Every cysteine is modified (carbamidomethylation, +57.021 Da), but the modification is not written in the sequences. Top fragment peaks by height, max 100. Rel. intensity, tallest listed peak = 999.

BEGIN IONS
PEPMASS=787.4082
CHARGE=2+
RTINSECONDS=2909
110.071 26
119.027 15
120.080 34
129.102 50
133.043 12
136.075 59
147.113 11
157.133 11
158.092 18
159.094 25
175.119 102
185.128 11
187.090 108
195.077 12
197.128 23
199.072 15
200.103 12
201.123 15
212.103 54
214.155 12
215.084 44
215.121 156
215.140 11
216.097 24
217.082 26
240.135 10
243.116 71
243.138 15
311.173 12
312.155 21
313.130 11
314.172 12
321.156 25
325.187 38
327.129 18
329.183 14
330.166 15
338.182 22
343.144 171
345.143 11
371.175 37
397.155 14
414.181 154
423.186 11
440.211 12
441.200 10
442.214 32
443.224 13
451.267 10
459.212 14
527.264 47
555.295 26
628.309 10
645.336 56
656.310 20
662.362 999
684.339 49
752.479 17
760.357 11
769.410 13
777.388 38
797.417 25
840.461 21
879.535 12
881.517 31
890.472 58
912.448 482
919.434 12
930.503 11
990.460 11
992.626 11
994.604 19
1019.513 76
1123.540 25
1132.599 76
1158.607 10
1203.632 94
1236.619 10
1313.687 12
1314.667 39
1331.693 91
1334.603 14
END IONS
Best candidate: no peptide assigned

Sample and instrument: The sample was sourced from Homo sapiens. HEK293T cells overexpressing Flag-tagged Amuc_2172 or control vector; anti-Flag magnetic bead immunoprecipitation; LC-MS/MS on Orbitrap Fusion Lumos. Experimental condition: strain: HEK293T; material: cells; genotype: overexpression of Flag-tagged Amuc_2172; treatment: bait: Flag-Amuc_2172; extract: anti-Flag immunoprecipitation. Cleaved with trypsin. Instrument = Orbitrap Fusion Lumos; fragmentation = HCD.